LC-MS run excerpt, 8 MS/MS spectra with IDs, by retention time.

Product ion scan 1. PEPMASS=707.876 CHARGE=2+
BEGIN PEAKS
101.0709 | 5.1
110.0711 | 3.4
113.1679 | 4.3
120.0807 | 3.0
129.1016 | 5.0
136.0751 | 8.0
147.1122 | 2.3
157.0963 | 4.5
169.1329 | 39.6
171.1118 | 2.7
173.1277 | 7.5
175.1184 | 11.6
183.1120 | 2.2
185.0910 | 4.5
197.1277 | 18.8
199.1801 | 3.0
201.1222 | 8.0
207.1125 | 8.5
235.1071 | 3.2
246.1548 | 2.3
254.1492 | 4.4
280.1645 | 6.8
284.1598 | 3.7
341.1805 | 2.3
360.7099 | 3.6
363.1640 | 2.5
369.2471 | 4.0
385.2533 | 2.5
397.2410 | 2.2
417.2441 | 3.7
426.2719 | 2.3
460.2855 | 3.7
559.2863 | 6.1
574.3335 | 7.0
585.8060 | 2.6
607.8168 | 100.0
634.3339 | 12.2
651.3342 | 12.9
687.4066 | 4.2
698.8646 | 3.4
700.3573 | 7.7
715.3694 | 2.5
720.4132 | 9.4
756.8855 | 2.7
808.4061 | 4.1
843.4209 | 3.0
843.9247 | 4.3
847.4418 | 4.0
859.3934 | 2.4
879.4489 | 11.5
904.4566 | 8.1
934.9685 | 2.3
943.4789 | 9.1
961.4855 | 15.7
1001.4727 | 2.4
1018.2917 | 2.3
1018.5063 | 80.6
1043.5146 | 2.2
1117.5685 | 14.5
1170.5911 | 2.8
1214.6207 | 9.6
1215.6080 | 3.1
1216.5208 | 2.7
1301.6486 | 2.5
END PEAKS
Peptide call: ISPVGGGC(cam)INTALR (99%)
Chemical formula: C59H103N19O19S; Cleavages seen: 11 of 13; Protein match: Protein-ribulosamine 3-kinase, chloroplastic (Mp_4g12660, A0AAF6B992); Taxon: Marchantia polymorpha; Neutral mass: 1413.737 Da
Assigned peaks:
VG-CO internal	129.1016
VG internal	157.0963
PV-CO internal	169.1329
a2+	173.1277
y1+	175.1184
b2-H2O+	183.1120
SP internal	185.0910
PV internal	197.1277
b2+	201.1222
PVG internal	254.1492
b3-H2O+	280.1645
SPV internal	284.1598
SPVG internal	341.1805
a4+	369.2471
b4+	397.2410
y4+	460.2855
y11++	559.2863
y5+	574.3335
y12++	607.8168
y13++	651.3342
y6+	687.4066
parent-H2O++	698.8646
y7+	847.4418
y8+	904.4566
y9-H2O+	943.4789
y9+	961.4855
y10-NH3+	1001.4727
y10+	1018.5063
y11+	1117.5685
y12+	1214.6207
y13+	1301.6486

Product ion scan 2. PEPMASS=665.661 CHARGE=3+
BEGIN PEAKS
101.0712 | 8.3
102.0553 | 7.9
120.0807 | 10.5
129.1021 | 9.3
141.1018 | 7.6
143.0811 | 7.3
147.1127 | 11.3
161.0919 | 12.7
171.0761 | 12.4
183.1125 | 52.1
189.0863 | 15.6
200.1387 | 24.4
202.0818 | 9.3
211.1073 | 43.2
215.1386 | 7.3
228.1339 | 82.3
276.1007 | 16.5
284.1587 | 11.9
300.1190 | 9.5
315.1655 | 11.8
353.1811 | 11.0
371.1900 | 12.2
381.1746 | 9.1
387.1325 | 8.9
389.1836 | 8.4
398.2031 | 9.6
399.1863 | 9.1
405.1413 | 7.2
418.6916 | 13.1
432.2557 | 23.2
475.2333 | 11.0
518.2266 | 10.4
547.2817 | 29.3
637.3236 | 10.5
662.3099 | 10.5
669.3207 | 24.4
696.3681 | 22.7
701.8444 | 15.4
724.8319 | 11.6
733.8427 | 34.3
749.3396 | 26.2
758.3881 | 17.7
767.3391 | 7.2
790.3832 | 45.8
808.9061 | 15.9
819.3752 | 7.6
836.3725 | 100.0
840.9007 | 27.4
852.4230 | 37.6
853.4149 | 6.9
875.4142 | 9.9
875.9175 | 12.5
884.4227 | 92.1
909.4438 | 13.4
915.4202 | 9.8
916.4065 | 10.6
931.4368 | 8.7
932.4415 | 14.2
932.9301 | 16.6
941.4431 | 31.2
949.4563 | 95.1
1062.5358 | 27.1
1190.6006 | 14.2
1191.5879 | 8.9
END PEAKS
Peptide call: LNSTLEM(ox)QILSSDDREK (99%)
Chemical formula: C81H139N23O33S; Cleavages seen: 15 of 16; Protein match: Importin N-terminal domain-containing protein (AXG93_369s1380, A0A176VSM4); Taxon: Marchantia polymorpha; Neutral mass: 1993.961 Da
Assigned peaks:
imm. Q	101.0712
imm. E	102.0553
y1-H2O+	129.1021
y1+	147.1127
ST-CO internal	161.0919
ST-H2O internal	171.0761
ST internal	189.0863
a2+	200.1387
NS internal	202.0818
b2-NH3+	211.1073
TL internal	215.1386
b2+	228.1339
M(ox)Q internal	276.1007
b3+	315.1655
EM(ox)Q-H2O internal	387.1325
M(ox)QI internal	389.1836
b4-H2O+	398.2031
b4-NH3+	399.1863
EM(ox)Q internal	405.1413
y7++	418.6916
y3+	432.2557
y8++	475.2333
LEM(ox)Q internal	518.2266
y4+	547.2817
y11-CH4SO++	637.3236
y5+	662.3099
y11++	669.3207
y12-CH4SO++	701.8444
y12-H2O++	724.8319
y12++	733.8427
y6+	749.3396
y13-CH4SO++	758.3881
y13++	790.3832
y14-CH4SO++	808.9061
y7+	836.3725
y14++	840.9007
y15-CH4SO++	852.4230
y15-H2O++	875.4142
y15-NH3++	875.9175
y15++	884.4227
y16-CH4SO++	909.4438
b8-H2O+	915.4202
b8-NH3+	916.4065
y8-H2O+	931.4368
y16-NH3++	932.9301
y16++	941.4431
y8+	949.4563
y9+	1062.5358
y10+	1190.6006

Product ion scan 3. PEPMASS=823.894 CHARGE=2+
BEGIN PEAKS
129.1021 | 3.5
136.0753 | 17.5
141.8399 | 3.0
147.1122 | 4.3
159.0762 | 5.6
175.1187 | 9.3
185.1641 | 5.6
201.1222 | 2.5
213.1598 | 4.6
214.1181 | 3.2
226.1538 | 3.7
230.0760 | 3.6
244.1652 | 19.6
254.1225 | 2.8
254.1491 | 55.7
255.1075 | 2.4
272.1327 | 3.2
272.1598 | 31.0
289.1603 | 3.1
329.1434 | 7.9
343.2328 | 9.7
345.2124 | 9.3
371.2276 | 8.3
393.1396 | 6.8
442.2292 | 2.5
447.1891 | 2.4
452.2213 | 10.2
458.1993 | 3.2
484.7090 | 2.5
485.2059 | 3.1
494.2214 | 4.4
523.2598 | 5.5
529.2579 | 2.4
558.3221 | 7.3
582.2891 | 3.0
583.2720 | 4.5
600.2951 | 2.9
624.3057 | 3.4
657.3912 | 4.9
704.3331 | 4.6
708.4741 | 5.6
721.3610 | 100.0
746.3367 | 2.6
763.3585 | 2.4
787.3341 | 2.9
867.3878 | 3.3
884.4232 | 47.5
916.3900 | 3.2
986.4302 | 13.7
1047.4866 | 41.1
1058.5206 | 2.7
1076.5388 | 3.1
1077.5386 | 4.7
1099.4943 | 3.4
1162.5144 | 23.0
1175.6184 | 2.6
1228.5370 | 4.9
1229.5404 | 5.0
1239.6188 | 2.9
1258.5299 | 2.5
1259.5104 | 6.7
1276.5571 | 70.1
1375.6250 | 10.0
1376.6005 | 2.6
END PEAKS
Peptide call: ASLVNDYYPTAYNR (99%)
Chemical formula: C74H107N19O24; Cleavages seen: 12 of 13; Protein match: glucan 1,3-beta-glucosidase (MARPO_0023s0008, A0A2R6XC23); Taxon: Marchantia polymorpha; Neutral mass: 1645.773 Da
Assigned peaks:
imm. Y	136.0753
b2+	159.0762
y1+	175.1187
LV-CO internal	185.1641
SL internal	201.1222
LV internal	213.1598
VN internal	214.1181
ND internal	230.0760
a3+	244.1652
b3-H2O+	254.1491
y2-NH3+	272.1327
b3+	272.1598
y2+	289.1603
VND internal	329.1434
a4+	343.2328
b4+	371.2276
NDY internal	393.1396
LVND internal	442.2292
y3+	452.2213
y4+	523.2598
b6-H2O+	582.2891
b6-NH3+	583.2720
b6+	600.2951
y5+	624.3057
y6-NH3+	704.3331
y6+	721.3610
b7-NH3+	746.3367
b7+	763.3585
y7+	884.4232
y8+	1047.4866
y9+	1162.5144
y10+	1276.5571
y11+	1375.6250

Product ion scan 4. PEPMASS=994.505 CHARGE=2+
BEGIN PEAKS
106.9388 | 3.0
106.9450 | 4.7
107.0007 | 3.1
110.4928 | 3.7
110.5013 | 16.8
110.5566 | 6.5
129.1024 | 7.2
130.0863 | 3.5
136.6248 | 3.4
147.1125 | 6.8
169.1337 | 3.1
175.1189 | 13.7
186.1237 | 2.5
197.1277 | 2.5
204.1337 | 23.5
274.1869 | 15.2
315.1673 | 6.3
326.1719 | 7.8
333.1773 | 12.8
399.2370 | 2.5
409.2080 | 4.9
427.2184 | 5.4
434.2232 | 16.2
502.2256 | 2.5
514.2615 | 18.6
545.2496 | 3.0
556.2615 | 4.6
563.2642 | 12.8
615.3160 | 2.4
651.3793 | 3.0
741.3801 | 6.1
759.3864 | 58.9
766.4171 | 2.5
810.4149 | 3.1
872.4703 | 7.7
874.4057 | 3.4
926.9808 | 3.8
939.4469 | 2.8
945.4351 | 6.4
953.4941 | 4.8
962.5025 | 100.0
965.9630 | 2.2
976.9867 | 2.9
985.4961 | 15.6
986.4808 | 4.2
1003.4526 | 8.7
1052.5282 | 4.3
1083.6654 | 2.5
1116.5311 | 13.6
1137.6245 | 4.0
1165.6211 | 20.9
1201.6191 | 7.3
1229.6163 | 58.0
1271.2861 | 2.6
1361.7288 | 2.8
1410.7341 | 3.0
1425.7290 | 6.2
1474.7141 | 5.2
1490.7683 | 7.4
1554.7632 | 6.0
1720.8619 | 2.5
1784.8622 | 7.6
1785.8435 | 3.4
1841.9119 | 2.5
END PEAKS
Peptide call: RLEDM(ox)NVELLPVETEGK (99%)
Chemical formula: C84H142N22O31S; Cleavages seen: 11 of 16; Protein match: 4-hydroxy-3-methylbut-2-enyl diphosphate reductase (AXG93_4874s1370, A0A176WHG2); Taxon: Marchantia polymorpha; Neutral mass: 1986.995 Da
Assigned peaks:
y1-H2O+	129.1024
y1-NH3+	130.0863
y1+	147.1125
PV-CO internal	169.1337
y2-H2O+	186.1237
PV internal	197.1277
y2+	204.1337
y3-H2O+	315.1673
PVE internal	326.1719
y3+	333.1773
b3+	399.2370
PVET internal	427.2184
y4+	434.2232
b8++	502.2256
b4+	514.2615
y5-H2O+	545.2496
PVETE internal	556.2615
y5+	563.2642
b10++	615.3160
y7-H2O+	741.3801
y7+	759.3864
y8+	872.4703
b7+	874.4057
b8-CH4SO+	939.4469
parent-CH4SO++	962.5025
parent-H2O++	985.4961
b8+	1003.4526
b9-CH4SO+	1052.5282
b9+	1116.5311
b10-CH4SO+	1165.6211
a10+	1201.6191
b10+	1229.6163
b12+	1425.7290
b13+	1554.7632
b15-CH4SO+	1720.8619
b15+	1784.8622
b16+	1841.9119

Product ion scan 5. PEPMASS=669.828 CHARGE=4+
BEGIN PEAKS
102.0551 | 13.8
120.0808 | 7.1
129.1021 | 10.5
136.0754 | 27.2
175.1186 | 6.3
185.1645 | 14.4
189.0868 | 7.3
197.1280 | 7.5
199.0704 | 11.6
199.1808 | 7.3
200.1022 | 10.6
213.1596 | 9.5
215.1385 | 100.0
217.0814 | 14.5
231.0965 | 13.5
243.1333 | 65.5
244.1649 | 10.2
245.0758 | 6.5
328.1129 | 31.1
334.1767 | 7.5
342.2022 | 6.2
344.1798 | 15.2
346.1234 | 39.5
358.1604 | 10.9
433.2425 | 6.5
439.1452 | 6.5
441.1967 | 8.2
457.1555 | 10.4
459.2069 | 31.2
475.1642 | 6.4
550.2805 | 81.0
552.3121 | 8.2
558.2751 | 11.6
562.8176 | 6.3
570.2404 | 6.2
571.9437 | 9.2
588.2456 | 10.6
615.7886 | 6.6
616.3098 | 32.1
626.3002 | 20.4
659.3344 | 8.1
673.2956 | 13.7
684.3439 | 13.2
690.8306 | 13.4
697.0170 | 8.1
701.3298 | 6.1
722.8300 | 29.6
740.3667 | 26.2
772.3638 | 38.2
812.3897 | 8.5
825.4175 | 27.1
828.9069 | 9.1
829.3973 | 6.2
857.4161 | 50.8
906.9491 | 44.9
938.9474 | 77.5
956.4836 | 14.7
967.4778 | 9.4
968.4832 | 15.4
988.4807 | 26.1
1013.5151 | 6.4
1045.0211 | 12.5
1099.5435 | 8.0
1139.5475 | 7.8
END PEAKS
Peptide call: LEDTELVYGIVVDKDM(ox)SHPQM(ox)PK (99%)
Chemical formula: C116H186N28O40S2; Cleavages seen: 13 of 22; Protein match: T-complex protein 1 subunit epsilon (AXG93_392s1240, A0A176WSJ9); Taxon: Marchantia polymorpha; Neutral mass: 2675.283 Da
Assigned peaks:
imm. E	102.0551
y1-H2O+	129.1021
imm. Y	136.0754
LV-CO internal	185.1645
DT-CO internal	189.0868
DT-H2O internal	199.0704
LV internal	213.1596
a2+	215.1385
DT internal	217.0814
TE internal	231.0965
b2+	243.1333
y2+	244.1649
ED internal	245.0758
EDT-H2O internal	328.1129
YGI internal	334.1767
ELV internal	342.2022
TEL internal	344.1798
EDT internal	346.1234
b3+	358.1604
LVYG internal	433.2425
b4-H2O+	441.1967
b4+	459.2069
EDTE internal	475.1642
y5-CH4SO+	552.3121
b5-H2O+	570.2404
y15+++	571.9437
b5+	588.2456
y5+	616.3098
y16+++	626.3002
y11++	673.2956
y12-CH4SO++	690.8306
y18+++	697.0170
b6+	701.3298
y12++	722.8300
y13-CH4SO++	740.3667
y13++	772.3638
y15-CH4SO++	825.4175
y14++	828.9069
y15++	857.4161
y16-CH4SO++	906.9491
y16++	938.9474
y17-CH4SO++	956.4836
y17++	988.4807
y18++	1045.0211

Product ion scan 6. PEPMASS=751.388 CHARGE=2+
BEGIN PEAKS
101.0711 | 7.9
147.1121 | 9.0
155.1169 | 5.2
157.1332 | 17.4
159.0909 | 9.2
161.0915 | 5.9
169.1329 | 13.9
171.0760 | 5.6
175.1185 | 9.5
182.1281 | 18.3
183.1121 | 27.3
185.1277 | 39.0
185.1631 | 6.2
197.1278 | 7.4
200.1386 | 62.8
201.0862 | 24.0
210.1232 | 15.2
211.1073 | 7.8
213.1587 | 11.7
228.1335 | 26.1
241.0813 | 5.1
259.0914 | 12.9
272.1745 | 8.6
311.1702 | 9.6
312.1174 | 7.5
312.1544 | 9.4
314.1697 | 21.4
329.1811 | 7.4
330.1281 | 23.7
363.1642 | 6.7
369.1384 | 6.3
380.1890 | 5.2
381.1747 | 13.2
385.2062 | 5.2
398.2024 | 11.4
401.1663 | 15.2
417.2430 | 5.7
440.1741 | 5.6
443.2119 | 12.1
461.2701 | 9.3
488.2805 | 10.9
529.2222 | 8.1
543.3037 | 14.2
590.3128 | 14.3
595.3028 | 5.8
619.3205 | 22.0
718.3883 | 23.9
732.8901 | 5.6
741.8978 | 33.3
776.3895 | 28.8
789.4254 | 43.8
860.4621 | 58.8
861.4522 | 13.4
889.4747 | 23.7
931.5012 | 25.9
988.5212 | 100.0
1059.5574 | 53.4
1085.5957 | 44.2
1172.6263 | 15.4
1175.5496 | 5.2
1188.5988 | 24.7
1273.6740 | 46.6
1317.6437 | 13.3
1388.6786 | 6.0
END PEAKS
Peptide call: IAEEAGAAAVMALER (99%)
Chemical formula: C63H108N18O22S; Cleavages seen: 13 of 14; Protein match: pyridoxal 5'-phosphate synthase (glutamine hydrolyzing) (AXG93_2590s1040, A0A176VQC0); Taxon: Marchantia polymorpha; Neutral mass: 1500.761 Da
Assigned peaks:
a2+	157.1332
y1+	175.1185
b2+	185.1277
AE internal	201.0862
EE-H2O internal	241.0813
EE internal	259.0914
AEE-H2O internal	312.1174
b3+	314.1697
AEE internal	330.1281
AEEA internal	401.1663
y3+	417.2430
b4+	443.2119
y4+	488.2805
y5+	619.3205
y6+	718.3883
y7+	789.4254
y8+	860.4621
y9+	931.5012
y10+	988.5212
y11+	1059.5574
y12+	1188.5988
y13+	1317.6437
y14+	1388.6786

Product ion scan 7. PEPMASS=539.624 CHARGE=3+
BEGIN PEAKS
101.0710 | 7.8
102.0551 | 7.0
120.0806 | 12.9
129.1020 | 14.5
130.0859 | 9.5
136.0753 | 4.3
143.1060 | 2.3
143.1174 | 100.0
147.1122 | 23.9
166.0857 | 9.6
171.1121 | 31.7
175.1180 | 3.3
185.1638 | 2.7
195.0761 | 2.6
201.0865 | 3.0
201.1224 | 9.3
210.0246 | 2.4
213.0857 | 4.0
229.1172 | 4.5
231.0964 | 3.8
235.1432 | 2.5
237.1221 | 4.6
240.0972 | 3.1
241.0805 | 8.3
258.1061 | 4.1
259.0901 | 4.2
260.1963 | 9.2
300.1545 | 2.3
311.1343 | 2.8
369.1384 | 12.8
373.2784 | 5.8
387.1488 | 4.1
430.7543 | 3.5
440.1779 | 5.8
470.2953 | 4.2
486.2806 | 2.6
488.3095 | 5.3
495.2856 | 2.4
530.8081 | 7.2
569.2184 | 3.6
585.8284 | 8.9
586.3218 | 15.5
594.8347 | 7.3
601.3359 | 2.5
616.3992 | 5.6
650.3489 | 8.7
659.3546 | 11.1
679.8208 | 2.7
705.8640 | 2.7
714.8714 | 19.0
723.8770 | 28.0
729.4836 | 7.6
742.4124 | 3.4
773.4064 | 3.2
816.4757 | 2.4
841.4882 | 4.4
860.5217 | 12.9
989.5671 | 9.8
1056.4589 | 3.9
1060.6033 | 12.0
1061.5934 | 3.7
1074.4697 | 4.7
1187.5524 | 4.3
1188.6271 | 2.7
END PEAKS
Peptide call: AVEEQAEMLKDIIK (99%)
Chemical formula: C70H121N17O24S; Cleavages seen: 13 of 13; Neutral mass: 1615.850 Da
Assigned peaks:
imm. Q	101.0710
imm. E	102.0551
y1-H2O+	129.1020
y1-NH3+	130.0859
a2+	143.1174
y1+	147.1122
b2+	171.1121
AE internal	201.0865
VE-CO internal	201.1224
VE internal	229.1172
EE-CO internal	231.0964
EQ-H2O internal	240.0972
EE-H2O internal	241.0805
EQ internal	258.1061
EE internal	259.0901
y2+	260.1963
b3+	300.1545
EEQ-H2O internal	369.1384
y3+	373.2784
EEQ internal	387.1488
y4-H2O+	470.2953
y8-H2O++	486.2806
y4+	488.3095
y8++	495.2856
y9++	530.8081
y10-H2O++	585.8284
y10-NH3++	586.3218
y10++	594.8347
y5+	616.3992
y11-H2O++	650.3489
y11++	659.3546
y12-H2O++	714.8714
y12++	723.8770
y6+	729.4836
y13++	773.4064
y7+	860.5217
y8+	989.5671
y9+	1060.6033

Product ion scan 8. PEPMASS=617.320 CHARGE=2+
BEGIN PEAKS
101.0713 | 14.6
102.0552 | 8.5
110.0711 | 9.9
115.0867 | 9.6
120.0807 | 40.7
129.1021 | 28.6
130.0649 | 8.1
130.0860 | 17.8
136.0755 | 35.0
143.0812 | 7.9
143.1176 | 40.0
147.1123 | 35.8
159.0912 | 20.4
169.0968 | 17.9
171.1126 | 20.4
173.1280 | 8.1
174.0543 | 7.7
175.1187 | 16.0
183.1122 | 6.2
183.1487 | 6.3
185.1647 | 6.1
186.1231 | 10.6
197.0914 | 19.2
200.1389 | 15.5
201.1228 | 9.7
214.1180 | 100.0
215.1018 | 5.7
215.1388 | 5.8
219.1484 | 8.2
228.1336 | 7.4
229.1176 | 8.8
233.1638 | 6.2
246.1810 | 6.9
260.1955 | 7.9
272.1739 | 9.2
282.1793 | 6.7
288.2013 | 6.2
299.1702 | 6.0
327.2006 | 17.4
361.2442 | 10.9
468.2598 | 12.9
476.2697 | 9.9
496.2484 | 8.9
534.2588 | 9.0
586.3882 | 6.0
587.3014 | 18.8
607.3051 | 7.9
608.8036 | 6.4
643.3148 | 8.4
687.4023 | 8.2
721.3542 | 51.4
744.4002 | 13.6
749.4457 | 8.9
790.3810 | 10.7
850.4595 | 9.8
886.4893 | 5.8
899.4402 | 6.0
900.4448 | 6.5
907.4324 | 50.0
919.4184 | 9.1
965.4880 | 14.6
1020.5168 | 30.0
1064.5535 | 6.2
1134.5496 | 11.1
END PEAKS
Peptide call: VNLWNMDTLK (99%)
Chemical formula: C55H88N14O16S; Cleavages seen: 9 of 9; Protein match: Transcriptional corepressor LEUNIG (Mp_1g15050, A0AAF6AQC0); Taxon: Marchantia polymorpha; Neutral mass: 1232.625 Da
Assigned peaks:
y1-H2O+	129.1021
y1-NH3+	130.0860
y1+	147.1123
imm. W	159.0912
a2+	186.1231
b2-NH3+	197.0914
NL-CO internal	200.1389
b2+	214.1180
TL internal	215.1388
NL internal	228.1336
y2+	260.1955
b3+	327.2006
y3+	361.2442
y4+	476.2697
b4-NH3+	496.2484
y5+	607.3051
parent-NH3++	608.8036
y6+	721.3542
y7+	907.4324
y8+	1020.5168
y9+	1134.5496

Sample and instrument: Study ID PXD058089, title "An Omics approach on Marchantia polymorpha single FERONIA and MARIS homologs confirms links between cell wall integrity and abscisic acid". The sample material stems from Marchantia polymorpha. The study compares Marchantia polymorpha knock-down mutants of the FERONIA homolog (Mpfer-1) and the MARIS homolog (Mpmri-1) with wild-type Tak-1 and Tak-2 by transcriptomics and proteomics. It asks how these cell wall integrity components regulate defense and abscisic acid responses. Conditions of this sample: run type: fraction series; material: thallus with rhizoids; pooled conditions: Tak-1, Tak-2, Mpfer-1, Mpmri-1; extract: strong cation exchange fractionation; fraction: SCX fraction 7. Protein digestion was performed with trypsin. How were the spectra acquired? On Q Exactive Plus, using HCD.